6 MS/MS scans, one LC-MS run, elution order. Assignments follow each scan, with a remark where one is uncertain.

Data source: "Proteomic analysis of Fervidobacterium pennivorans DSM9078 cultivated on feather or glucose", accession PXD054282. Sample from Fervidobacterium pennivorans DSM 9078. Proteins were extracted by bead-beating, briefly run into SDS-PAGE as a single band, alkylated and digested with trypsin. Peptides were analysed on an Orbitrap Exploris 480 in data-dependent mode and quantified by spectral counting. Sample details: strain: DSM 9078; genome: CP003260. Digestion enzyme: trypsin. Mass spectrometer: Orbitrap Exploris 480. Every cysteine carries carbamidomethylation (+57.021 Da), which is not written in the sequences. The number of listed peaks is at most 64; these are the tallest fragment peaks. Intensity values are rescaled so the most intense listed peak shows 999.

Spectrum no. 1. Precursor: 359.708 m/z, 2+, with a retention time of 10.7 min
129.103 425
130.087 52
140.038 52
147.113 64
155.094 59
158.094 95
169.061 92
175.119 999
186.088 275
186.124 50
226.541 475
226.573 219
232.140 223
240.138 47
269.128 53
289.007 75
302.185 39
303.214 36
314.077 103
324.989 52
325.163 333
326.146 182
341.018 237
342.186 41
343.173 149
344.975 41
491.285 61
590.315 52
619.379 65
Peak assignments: 147.113 -> y1 +K | 590.315 -> y6 | 186.124 -> b2 +KG | 129.103 -> y1-H2O | 130.087 -> y1-NH3
Match: KGISGEK [40%]

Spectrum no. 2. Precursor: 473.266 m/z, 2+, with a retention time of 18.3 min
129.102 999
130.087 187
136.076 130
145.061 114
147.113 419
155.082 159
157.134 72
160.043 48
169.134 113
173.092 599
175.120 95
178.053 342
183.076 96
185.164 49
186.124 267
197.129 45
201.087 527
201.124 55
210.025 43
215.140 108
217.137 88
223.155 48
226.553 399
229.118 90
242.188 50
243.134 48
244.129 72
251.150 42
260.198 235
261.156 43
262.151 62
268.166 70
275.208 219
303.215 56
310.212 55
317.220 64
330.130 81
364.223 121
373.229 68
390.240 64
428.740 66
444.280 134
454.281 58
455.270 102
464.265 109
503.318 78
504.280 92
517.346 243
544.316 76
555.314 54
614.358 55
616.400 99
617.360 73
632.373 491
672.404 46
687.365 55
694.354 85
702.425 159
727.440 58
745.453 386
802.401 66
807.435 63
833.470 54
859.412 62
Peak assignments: 147.113 -> y1 +K | 275.208 -> y2 +K | 390.240 -> y3 +D | 503.318 -> y4 +L | 616.400 -> y5 +L | 745.453 -> y6 +E | 373.229 -> y6++ | 201.087 -> b2 +AE | 330.130 -> b3 +E | 129.102 -> y1-H2O | 130.087 -> y1-NH3 | 727.440 -> y6-H2O | 364.223 -> y6-H2O++ | 428.740 -> y7-H2O++ | 183.076 -> b2-H2O | 173.092 -> a2 | 464.265 -> precursor-H2O++
Match: AEELLDKK [95%]
Formula: C41H72N10O15
Calculated mass: 944.5179 Da
Share of listed intensity explained: 45%
Bonds covered: 6 of 7

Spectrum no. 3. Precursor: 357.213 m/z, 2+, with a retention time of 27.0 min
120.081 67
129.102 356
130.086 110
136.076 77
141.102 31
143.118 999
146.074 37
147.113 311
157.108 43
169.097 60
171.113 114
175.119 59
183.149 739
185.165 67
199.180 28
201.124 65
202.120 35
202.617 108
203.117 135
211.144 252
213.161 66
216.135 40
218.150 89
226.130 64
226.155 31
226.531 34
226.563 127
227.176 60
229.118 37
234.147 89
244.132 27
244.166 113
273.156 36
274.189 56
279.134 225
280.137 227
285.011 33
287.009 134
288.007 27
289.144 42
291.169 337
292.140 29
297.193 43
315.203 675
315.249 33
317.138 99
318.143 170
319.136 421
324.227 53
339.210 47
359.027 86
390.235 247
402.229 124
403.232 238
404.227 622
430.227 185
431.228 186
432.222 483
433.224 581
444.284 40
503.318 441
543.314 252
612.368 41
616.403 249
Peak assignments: 147.113 -> y1 +K | 218.150 -> y2 +A | 315.203 -> y3 +P | 430.227 -> y4 +D | 543.314 -> y5 +I | 171.113 -> b2 +GI | 129.102 -> y1-H2O | 130.086 -> y1-NH3 | 201.124 -> y2-NH3 | 297.193 -> y3-H2O | 143.118 -> a2
Match: GIIDPAK [80%]

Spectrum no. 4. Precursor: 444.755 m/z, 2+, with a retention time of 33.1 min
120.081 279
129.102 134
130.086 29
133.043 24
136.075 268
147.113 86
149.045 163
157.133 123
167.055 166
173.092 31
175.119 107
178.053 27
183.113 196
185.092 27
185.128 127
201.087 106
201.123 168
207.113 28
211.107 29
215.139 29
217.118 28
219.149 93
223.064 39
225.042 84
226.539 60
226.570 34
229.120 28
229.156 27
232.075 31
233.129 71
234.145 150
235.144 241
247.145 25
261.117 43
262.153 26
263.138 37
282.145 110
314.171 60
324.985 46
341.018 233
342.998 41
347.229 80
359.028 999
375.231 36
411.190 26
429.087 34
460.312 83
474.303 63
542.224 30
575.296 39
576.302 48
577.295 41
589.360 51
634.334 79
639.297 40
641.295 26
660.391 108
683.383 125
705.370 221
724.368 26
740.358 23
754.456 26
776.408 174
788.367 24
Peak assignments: 147.113 -> y1 +K | 234.145 -> y2 +S | 347.229 -> y3 +I | 460.312 -> y4 +I | 589.360 -> y5 +E | 660.391 -> y6 +A | 229.120 -> b2 +EV | 129.102 -> y1-H2O | 130.086 -> y1-NH3 | 217.118 -> y2-NH3 | 211.107 -> b2-H2O | 282.145 -> b3-H2O | 411.190 -> b4-H2O | 201.123 -> a2
Match: EVAEIISK [95%]
Formula: C39H69N9O14
Calculated mass: 887.4964 Da
Share of listed intensity explained: 18%
Bonds covered: 6 of 7
Looks chimeric with: IAACVLSR (2+, m/z 445.25): 175.119 -> y1 | 185.128 -> b2 | 262.153 -> y2 | 474.303 -> y4 | 634.334 -> y5 | 705.370 -> y6 | 776.408 -> y7

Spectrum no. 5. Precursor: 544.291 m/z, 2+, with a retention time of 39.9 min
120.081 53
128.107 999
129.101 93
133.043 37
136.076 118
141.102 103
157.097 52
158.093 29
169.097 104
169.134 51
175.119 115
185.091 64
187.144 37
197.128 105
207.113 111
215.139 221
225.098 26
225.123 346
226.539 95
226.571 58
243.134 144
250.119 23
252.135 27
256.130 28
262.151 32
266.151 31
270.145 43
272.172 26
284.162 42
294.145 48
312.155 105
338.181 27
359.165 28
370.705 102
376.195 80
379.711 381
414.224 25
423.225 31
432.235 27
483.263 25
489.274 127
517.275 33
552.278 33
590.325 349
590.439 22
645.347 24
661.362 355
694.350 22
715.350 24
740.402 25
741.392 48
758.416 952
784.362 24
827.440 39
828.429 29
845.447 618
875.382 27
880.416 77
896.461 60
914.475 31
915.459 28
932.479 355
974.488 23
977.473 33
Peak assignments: 175.119 -> y1 +R | 262.151 -> y2 +S | 376.195 -> y3 +N | 489.274 -> y4 +L | 845.447 -> y7 +ENI | 423.225 -> y7++ | 243.134 -> b2 +EL | 158.093 -> y1-NH3 | 359.165 -> y3-NH3 | 827.440 -> y7-H2O | 828.429 -> y7-NH3 | 414.224 -> y7-H2O++ | 225.123 -> b2-H2O | 215.139 -> a2
Match: ELENILNSR [75%]

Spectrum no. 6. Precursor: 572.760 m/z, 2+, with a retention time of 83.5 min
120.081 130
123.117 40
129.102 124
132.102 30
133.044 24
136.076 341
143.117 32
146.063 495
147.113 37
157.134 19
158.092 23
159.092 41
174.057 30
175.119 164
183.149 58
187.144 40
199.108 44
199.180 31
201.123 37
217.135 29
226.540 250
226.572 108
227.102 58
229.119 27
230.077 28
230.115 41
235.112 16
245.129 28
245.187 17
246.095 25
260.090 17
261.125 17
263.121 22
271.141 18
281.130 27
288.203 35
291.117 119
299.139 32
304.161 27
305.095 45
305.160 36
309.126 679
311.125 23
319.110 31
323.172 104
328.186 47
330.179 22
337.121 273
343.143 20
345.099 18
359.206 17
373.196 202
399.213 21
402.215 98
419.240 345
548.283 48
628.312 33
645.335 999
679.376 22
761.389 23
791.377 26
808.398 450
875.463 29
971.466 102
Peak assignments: none
Match: no reliable match